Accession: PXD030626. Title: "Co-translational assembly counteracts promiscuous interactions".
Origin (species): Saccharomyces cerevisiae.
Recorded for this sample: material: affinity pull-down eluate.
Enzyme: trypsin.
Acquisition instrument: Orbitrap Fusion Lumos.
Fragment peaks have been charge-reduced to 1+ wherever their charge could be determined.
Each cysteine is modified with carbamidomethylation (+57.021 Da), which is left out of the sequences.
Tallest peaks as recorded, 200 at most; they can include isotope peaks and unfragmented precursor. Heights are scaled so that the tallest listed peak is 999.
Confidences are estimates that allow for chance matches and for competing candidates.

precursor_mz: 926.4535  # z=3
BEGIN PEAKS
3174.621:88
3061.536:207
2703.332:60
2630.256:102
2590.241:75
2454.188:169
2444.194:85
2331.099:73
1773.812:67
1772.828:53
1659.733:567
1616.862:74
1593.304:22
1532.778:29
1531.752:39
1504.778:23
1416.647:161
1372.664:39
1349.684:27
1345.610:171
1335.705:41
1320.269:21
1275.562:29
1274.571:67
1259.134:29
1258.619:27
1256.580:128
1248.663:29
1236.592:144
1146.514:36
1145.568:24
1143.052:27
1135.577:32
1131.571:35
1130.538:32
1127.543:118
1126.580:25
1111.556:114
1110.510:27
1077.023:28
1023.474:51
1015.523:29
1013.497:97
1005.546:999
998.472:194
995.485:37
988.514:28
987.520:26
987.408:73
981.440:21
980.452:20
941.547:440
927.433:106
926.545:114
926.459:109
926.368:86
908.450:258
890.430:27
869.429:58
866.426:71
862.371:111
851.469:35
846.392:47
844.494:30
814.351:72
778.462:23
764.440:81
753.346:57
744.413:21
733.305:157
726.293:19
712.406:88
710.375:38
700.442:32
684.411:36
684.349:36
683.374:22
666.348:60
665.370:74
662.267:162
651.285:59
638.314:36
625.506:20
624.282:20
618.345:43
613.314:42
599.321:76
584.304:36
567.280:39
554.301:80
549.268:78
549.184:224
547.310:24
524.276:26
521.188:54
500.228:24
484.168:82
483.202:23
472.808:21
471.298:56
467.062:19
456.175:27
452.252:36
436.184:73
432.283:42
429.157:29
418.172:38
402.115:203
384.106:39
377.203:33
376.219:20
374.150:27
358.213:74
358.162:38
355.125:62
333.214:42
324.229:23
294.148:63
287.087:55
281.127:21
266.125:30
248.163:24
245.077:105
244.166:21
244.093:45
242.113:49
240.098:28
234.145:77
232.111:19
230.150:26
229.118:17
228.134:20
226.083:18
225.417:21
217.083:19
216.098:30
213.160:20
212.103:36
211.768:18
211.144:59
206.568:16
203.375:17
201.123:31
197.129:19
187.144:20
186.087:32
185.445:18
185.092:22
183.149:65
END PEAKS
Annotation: 294.15 = y2, 554.30 = y4, 764.44 = y6, 851.47 = y7, 1005.55 = y9, 287.09 = b2, 402.12 = b3, 549.18 = b4, 662.27 = b5, 733.31 = b6, 846.39 = b7, 1146.51 = b9, 1274.57 = b10, 1345.61 = b11, 1416.65 = b12, 1659.73 = b14, 1772.83 = b15, 230.15 = y2-CH4SO, 700.44 = y6-CH4SO, 844.49 = y8-CH4SO, 941.55 = y9-CH4SO, 988.51 = y9-NH3, 384.11 = b3-H2O, 521.19 = a4, 926.46 = precursor^3, 183.15 = internal IP-CO, 185.09 = internal SP, 186.09 = internal AN, 211.14 = internal IP, 216.10 = internal NE-CO, 217.08 = internal ED-CO, 226.08 = internal NE-H2O, 242.11 = internal PGS, 244.09 = internal NE, 245.08 = internal ED, 266.13 = internal HQ, 358.21 = internal PIF, 452.25 = internal PGSPI, 471.30 = internal PIFI, 500.23 = internal YHQA, 599.32 = internal PGSPIF
ID: (+27.99)-EEDFIALYHQAANEIPGSPIFIM(+15.99)K, 0.90
PTMs: formylation on the N-terminus and oxidation on M23
Molecular formula: C127H189N29O39S
Calculated monoisotopic mass: 2776.3418 Da
Precursor mass error: -1.1 ppm
Bonds covered: 16 of 23
Source protein: Acetyl-CoA carboxylase (ACC1, Q00955)
Protein positions: 268-291
Observed mass: 2776.339 Da
Stretches of unproven order: E1-E2, Y8-H9, N13-E14, P16-G17, P19-I20, F21-I22, M23-K24